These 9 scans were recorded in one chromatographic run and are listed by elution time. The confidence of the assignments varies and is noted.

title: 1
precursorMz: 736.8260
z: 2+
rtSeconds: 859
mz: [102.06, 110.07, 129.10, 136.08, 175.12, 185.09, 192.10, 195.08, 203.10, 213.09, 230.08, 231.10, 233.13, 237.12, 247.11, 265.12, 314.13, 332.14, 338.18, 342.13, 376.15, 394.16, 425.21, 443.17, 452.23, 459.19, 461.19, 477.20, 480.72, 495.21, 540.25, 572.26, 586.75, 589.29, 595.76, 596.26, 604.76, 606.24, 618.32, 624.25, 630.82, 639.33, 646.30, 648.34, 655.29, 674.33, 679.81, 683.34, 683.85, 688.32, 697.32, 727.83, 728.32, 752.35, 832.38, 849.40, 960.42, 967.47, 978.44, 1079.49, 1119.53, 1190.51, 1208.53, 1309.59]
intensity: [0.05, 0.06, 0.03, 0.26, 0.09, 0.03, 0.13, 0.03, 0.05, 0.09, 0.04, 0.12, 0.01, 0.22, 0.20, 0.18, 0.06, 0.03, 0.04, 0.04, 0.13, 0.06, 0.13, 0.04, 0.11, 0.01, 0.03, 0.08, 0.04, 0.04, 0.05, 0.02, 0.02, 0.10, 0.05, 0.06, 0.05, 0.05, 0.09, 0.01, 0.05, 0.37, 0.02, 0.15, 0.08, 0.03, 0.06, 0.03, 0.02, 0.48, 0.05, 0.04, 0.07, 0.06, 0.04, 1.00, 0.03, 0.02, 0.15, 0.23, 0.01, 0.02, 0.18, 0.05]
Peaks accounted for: 102.06 immonium E, 110.07 immonium H, 136.08 immonium Y, 175.12 y1, 203.10 internal-TE-CO, 213.09 internal-TE-H2O, 231.10 internal-TE, 237.12 a2, 247.11 b2-H2O, 265.12 b2, 314.13 internal-TET-H2O, 332.14 internal-TET, 338.18 y2, 376.15 b3-H2O, 394.16 b3, 425.21 y6 2+, 452.23 y3, 461.19 internal-TETE, 477.20 b4-H2O, 480.72 y7-H2O 2+, 495.21 b4, 540.25 y8 2+, 572.26 y4-NH3, 589.29 y4, 595.76 y9-H2O 2+, 596.26 y9-NH3 2+, 606.24 b5-H2O, 624.25 b5, 646.30 y10-H2O 2+, 655.29 y10 2+, 727.83 precursor-H2O 2+, 728.32 precursor-NH3 2+, 752.35 y5, 832.38 y6-NH3, 849.40 y6, 960.42 y7-H2O, 978.44 y7, 1079.49 y8, 1208.53 y9, 1309.59 y10
Ranked matches:
- YTETEPYHNYR 0.99
Mods: none
Theoretical neutral mass: 1471.6368 Da
Precursor neutral mass: 1471.637 Da

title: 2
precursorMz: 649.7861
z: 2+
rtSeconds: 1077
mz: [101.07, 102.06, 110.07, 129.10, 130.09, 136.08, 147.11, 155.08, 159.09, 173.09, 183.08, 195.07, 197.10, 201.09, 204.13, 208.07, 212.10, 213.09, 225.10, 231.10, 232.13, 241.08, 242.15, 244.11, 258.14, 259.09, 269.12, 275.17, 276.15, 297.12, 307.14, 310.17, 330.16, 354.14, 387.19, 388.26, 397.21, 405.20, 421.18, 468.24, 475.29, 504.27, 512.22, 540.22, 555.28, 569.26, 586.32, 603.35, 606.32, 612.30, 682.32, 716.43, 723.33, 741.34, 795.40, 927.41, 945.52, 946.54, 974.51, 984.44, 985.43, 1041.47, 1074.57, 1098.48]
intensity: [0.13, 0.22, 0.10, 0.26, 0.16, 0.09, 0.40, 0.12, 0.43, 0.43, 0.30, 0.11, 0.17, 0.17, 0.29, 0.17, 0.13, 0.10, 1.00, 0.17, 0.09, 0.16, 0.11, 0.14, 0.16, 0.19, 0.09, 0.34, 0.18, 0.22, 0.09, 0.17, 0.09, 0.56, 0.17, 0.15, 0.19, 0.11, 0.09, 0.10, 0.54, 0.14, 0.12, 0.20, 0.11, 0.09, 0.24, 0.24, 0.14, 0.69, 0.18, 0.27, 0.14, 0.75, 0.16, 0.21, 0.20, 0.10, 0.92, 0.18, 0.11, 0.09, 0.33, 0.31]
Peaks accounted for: 102.06 a1, 129.10 y1-H2O, 130.09 y1-NH3, 136.08 immonium Y, 147.11 y1, 159.09 immonium W, 173.09 a2, 183.08 b2-H2O, 201.09 b2, 244.11 internal-GW, 297.12 b4-H2O, 310.17 y2, 354.14 b5-H2O, 397.21 y3, 468.24 y4, 540.22 b6-H2O, 555.28 y5, 612.30 y6, 723.33 y7-H2O, 741.34 y7, 927.41 y8, 984.44 y9, 1041.47 y10, 1098.48 y11
Ranked matches:
- EAGGGWEGSASYK 0.99
Mods: none
Theoretical neutral mass: 1297.5575 Da
Precursor neutral mass: 1297.558 Da
Probable second peptide in the scan: SHETLNIVEEK (2+, m/z 649.83): 225.10 b2, 276.15 y2, 405.20 y3, 504.27 y4, 682.32 b6, 795.40 b7, 945.52 y8, 1074.57 y9

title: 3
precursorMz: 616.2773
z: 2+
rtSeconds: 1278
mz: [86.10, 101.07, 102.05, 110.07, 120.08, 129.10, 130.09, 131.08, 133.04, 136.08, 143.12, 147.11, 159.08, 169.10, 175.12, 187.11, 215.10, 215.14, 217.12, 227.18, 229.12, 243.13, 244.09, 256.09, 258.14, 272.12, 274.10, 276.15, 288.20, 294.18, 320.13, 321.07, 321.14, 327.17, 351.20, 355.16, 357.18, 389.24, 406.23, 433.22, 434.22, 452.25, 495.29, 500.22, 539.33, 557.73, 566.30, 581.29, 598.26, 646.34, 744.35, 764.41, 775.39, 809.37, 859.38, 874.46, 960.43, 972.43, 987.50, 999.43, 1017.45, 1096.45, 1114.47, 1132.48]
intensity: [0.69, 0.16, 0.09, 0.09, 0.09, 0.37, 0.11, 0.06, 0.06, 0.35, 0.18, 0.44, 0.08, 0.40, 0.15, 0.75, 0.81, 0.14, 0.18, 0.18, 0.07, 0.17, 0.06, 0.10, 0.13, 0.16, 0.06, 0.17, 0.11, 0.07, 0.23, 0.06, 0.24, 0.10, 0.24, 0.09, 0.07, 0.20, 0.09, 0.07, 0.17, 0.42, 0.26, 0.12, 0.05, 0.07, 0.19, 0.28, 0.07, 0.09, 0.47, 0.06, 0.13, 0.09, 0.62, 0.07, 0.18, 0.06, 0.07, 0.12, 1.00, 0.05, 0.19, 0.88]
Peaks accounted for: 102.05 immonium E, 120.08 immonium F, 129.10 y1-H2O, 130.09 y1-NH3, 131.08 internal-GT-CO, 136.08 immonium Y, 147.11 y1, 159.08 internal-GT, 187.11 a2, 215.10 b2, 256.09 internal-DGT-H2O, 272.12 b3, 274.10 internal-DGT, 294.18 y2, 351.20 y3, 355.16 b4-H2O, 452.25 y4, 500.22 y9-H2O 2+, 557.73 y10-H2O 2+, 581.29 y5, 744.35 y6, 859.38 y7, 960.43 y8, 999.43 y9-H2O, 1017.45 y9, 1114.47 y10-H2O, 1132.48 y10
Ranked matches:
- VDGTDYETGFK 0.99
Mods: none
Theoretical neutral mass: 1230.5404 Da
Precursor neutral mass: 1230.540 Da

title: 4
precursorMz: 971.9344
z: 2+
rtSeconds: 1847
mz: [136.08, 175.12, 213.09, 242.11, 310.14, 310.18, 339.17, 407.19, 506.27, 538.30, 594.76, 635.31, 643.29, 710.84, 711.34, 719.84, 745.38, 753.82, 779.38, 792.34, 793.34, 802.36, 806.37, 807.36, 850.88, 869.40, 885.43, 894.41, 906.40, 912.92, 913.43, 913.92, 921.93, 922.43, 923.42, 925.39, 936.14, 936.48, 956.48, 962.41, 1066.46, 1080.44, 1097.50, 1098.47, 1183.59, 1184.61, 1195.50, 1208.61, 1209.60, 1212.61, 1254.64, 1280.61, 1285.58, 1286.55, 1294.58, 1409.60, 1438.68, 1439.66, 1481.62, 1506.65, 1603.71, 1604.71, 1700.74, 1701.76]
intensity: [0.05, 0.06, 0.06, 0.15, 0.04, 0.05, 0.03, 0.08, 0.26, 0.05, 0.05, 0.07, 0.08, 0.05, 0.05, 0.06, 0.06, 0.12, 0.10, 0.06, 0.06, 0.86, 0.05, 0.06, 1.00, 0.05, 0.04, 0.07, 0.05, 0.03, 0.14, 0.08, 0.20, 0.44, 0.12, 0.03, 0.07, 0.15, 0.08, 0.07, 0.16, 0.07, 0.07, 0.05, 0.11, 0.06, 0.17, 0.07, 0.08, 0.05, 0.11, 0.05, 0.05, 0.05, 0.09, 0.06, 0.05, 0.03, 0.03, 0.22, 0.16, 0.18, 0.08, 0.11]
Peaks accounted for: 136.08 immonium Y, 175.12 y1, 213.09 internal-PD, 310.14 internal-PPD, 407.19 internal-PPPD, 506.27 y4, 635.31 internal-PPPDVE, 753.82 y13 2+, 779.38 y6, 793.34 y14-H2O 2+, 802.36 y14 2+, 850.88 y15 2+, 894.41 y7, 906.40 y16-NH3 2+, 1066.46 y9, 1195.50 y10, 1294.58 y11, 1409.60 y12, 1506.65 y13, 1603.71 y14, 1604.71 y14 iso1, 1700.74 y15, 1701.76 y15 iso1
Ranked matches:
- [+43.0058]-AQPPPDVEGDDC[+57.0215]LPAYR 0.99
Mods: carbamylation on the N-terminus and carbamidomethylation on C12
Theoretical neutral mass: 1941.8527 Da
Precursor neutral mass: 1941.854 Da

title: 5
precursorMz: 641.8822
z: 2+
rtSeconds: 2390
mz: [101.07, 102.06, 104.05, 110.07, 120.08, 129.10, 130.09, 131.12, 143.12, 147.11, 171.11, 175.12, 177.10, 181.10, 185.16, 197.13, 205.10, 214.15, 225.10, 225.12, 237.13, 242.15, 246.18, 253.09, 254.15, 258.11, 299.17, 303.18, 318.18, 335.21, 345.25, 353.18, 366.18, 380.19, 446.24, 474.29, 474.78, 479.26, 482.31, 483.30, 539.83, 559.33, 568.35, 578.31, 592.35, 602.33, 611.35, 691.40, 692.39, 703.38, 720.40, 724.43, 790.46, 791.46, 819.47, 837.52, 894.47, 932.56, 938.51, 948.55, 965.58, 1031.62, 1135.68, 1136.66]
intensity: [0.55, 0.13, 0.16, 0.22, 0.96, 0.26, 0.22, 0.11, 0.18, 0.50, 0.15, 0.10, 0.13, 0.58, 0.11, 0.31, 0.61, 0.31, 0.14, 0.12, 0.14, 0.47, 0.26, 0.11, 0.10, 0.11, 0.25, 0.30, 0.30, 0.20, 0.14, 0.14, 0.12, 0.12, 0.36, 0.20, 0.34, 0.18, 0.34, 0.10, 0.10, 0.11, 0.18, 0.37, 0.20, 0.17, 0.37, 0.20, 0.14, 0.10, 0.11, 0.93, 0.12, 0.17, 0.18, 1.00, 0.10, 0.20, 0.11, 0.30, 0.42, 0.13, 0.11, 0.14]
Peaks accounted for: 101.07 immonium Q, 102.06 immonium E, 110.07 immonium H, 120.08 immonium F, 129.10 y1-H2O, 130.09 y1-NH3, 143.12 internal-GL-CO, 147.11 y1, 171.11 internal-GL, 177.10 a2, 205.10 b2, 214.15 internal-LQ-CO, 237.13 internal-HV, 242.15 internal-LQ, 246.18 y2, 299.17 internal-GLQ, 318.18 b3, 345.25 y3, 366.18 internal-EHV, 380.19 internal-LEH, 446.24 b4, 474.29 y8-H2O 2+, 474.78 y8-NH3 2+, 479.26 internal-LEHV, 482.31 y4, 483.30 y8 2+, 539.83 y9 2+, 559.33 b5, 568.35 y10 2+, 611.35 y5, 724.43 y6, 837.52 y7, 938.51 b8, 948.55 y8-NH3, 965.58 y8, 1135.68 y10
Ranked matches:
- FGLQILEHVVK 0.99
Mods: none
Theoretical neutral mass: 1281.7445 Da
Precursor neutral mass: 1281.750 Da

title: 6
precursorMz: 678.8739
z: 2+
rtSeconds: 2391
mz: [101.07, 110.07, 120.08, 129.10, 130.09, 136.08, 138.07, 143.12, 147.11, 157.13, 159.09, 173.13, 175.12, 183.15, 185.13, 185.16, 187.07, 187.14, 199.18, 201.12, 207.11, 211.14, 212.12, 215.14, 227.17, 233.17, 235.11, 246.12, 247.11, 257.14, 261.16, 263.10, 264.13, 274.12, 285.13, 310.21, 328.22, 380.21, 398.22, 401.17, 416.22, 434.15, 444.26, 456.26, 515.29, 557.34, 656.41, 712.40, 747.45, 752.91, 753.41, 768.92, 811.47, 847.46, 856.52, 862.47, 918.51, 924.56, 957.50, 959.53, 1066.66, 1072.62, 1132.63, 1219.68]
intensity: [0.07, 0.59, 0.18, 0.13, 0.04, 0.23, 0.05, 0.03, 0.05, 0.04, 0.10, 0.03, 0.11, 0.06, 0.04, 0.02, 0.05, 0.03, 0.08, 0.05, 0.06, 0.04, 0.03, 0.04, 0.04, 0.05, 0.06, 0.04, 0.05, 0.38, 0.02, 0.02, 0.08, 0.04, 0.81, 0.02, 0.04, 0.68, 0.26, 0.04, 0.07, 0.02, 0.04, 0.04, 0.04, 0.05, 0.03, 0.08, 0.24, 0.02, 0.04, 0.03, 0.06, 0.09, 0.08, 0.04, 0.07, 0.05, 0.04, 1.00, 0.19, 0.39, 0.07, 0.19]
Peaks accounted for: 101.07 immonium Q, 110.07 immonium H, 120.08 immonium F, 175.12 y1, 183.15 internal-IP-CO, 199.18 internal-LL-CO, 211.14 internal-IP, 227.17 internal-LL, 233.17 internal-FI-CO, 257.14 a2, 261.16 internal-FI, 285.13 b2, 380.21 b3-H2O, 398.22 b3, 747.45 y6, 959.53 y8, 1072.62 y9, 1219.68 y10
Ranked matches:
- HFIPDLLFAQR 0.99
Mods: none
Theoretical neutral mass: 1355.7350 Da
Precursor neutral mass: 1355.733 Da

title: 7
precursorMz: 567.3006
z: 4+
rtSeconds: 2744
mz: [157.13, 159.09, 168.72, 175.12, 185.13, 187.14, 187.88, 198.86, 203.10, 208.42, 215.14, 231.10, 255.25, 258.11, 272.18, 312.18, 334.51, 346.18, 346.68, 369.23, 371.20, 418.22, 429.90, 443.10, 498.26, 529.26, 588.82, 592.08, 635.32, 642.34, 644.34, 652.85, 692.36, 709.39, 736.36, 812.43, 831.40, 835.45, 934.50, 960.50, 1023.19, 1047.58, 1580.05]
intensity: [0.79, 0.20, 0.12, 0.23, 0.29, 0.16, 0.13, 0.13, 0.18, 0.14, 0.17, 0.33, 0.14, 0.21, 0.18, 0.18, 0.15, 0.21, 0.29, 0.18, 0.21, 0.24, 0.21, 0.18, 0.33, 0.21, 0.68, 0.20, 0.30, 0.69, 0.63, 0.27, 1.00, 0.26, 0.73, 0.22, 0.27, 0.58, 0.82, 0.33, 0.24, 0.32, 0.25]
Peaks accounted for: 157.13 a2, 159.09 immonium W, 175.12 y1, 185.13 b2, 187.14 internal-LT-CO, 203.10 internal-TE-CO, 215.14 internal-LT, 231.10 internal-TE, 258.11 internal-QE, 312.18 y2, 371.20 internal-IQE, 418.22 y6 2+, 498.26 y3, 588.82 y9 2+, 635.32 y4, 644.34 y10-NH3 2+, 652.85 y10 2+, 709.39 y11 2+, 736.36 y5, 831.40 b8-NH3, 934.50 y7, 1047.58 y8
Ranked matches:
- ALTEFNTAIQEIVVTHWHR via the M+1 peak 0.90
Mods: none
Theoretical neutral mass: 2264.1702 Da
Precursor neutral mass: 2265.173 Da (M+1 peak)

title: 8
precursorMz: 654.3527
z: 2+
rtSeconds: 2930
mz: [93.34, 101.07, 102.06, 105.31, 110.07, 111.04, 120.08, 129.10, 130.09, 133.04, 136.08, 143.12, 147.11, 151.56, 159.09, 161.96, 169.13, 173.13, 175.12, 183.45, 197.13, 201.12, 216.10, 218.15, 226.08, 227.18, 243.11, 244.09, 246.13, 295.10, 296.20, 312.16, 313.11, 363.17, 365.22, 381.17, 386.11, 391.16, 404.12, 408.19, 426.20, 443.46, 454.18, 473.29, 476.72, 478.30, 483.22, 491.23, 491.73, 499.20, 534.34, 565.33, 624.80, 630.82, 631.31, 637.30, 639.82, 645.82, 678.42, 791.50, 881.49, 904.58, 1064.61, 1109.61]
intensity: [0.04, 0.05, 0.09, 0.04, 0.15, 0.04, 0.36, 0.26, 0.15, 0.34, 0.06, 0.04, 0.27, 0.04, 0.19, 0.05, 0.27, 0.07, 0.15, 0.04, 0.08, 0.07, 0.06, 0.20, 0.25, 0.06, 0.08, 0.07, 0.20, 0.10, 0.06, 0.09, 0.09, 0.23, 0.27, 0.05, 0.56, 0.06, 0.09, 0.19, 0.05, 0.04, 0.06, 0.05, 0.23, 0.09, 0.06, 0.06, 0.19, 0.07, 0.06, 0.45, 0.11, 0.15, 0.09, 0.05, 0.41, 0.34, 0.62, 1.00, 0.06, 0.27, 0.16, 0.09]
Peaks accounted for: 102.06 a1, 120.08 immonium F, 129.10 y1-H2O, 130.09 y1-NH3, 133.04 immonium C(cam), 147.11 y1, 201.12 y2-NH3, 216.10 a2, 218.15 y2, 226.08 b2-H2O, 227.18 internal-IL, 244.09 b2, 365.22 y3, 386.11 b3-H2O, 404.12 b3, 478.30 y4, 499.20 b4-H2O, 565.33 y5, 678.42 y6, 791.50 y7, 904.58 y8, 1064.61 y9
Ranked matches:
- ENC[+57.0215]ILLSLFAK 0.99
Mods: carbamidomethylation on C3
Theoretical neutral mass: 1306.6955 Da
Precursor neutral mass: 1306.691 Da

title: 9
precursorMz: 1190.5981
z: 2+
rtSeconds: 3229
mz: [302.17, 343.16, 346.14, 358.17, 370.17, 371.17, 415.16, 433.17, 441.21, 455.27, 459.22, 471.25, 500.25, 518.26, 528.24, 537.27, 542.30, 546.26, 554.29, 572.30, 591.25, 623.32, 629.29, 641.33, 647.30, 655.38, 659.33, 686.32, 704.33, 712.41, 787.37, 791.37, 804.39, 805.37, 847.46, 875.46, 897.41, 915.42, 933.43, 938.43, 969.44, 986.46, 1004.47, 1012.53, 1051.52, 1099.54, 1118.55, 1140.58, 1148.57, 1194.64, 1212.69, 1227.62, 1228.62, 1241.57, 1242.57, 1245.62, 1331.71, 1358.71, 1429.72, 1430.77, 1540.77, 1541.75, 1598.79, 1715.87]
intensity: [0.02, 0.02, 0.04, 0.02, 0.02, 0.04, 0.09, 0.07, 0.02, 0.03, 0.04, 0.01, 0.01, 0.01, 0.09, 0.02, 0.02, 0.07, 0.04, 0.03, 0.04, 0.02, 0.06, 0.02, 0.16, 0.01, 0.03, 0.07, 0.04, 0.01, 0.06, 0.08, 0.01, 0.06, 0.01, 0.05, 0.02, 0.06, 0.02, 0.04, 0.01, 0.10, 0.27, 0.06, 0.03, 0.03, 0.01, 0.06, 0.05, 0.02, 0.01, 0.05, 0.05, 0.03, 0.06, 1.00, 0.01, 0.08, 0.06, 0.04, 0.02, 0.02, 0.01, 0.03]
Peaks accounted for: 302.17 internal-SLT, 346.14 b3-H2O, 358.17 internal-GTQA, 371.17 y3, 433.17 b4-H2O, 455.27 internal-PPLF, 542.30 internal-PPLFS, 546.26 b5-H2O, 591.25 y5, 623.32 y11 2+, 647.30 b6-H2O, 655.38 internal-PPLFSL, 686.32 y6-H2O, 704.33 y6, 791.37 y7, 805.37 b8-H2O, 933.43 b9-H2O, 938.43 y8, 1004.47 b10-H2O, 1051.52 y9, 1148.57 y10, 1227.62 y11-H2O, 1228.62 y11-NH3, 1245.62 y11, 1358.71 y12, 1429.72 y13, 1540.77 y14-NH3, 1715.87 y16
Ranked matches:
- Q[+0.9840]YASLTGTQALPPLFSLGYHQS 0.80
- QYASLTGTQALPPLFSLGYHQS via the M+1 peak 0.20
The extra dalton could be deamidation or an isotope peak.
Precursor neutral mass: 2379.182 Da

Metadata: The sample analysed here came from Homo sapiens. Sample details: run type: fraction series; strain: Hep3B; material: cells; health: hepatocellular carcinoma; method: Q Exactive, data-dependent LC-MS/MS; fraction: fraction 18. Frag. method: HCD.